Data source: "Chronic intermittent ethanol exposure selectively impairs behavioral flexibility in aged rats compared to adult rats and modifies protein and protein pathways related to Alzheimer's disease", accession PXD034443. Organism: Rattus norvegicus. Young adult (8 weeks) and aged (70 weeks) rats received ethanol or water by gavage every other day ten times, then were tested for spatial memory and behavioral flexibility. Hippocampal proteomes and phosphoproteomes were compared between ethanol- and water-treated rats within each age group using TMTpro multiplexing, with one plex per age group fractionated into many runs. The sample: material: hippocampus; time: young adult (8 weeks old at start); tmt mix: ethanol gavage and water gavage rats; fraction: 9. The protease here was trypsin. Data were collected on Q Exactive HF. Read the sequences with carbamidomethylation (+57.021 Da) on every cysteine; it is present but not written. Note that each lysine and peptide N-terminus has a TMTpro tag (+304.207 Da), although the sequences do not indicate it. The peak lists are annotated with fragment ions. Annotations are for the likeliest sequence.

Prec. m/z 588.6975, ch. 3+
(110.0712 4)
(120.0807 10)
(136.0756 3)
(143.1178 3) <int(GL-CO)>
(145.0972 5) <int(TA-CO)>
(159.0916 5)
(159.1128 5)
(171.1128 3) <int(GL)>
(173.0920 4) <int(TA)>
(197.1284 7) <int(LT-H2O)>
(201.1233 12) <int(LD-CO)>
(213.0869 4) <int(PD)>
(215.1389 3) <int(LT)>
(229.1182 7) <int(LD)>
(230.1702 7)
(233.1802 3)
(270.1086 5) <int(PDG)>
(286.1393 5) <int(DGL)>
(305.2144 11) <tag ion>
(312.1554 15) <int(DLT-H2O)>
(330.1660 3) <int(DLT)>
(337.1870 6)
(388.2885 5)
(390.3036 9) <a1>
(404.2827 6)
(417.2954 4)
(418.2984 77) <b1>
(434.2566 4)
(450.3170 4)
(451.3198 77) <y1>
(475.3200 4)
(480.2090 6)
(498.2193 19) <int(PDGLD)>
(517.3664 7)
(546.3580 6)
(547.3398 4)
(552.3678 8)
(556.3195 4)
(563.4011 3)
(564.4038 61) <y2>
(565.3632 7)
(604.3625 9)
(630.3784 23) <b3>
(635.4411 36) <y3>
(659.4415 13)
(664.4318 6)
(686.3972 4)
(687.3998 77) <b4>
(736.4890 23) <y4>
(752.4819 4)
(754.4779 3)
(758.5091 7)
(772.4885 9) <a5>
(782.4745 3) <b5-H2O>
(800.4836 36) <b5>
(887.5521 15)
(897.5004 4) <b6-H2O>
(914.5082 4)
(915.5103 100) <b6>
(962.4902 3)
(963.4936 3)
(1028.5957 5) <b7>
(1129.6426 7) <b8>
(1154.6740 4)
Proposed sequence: LPDGLDLTALK, probability 99%
Formula: C68[13C]14H140N14[15N]4O23; Theoretical neutral mass: 1763.0690 Da; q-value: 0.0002; Protein match: von Willebrand factor A domain containing 5B2 (Vwa5b2, D4A7U5); Species: Rattus norvegicus; Measured neutral mass: 1763.071 Da; Residues whose order the peaks leave open: P2-D3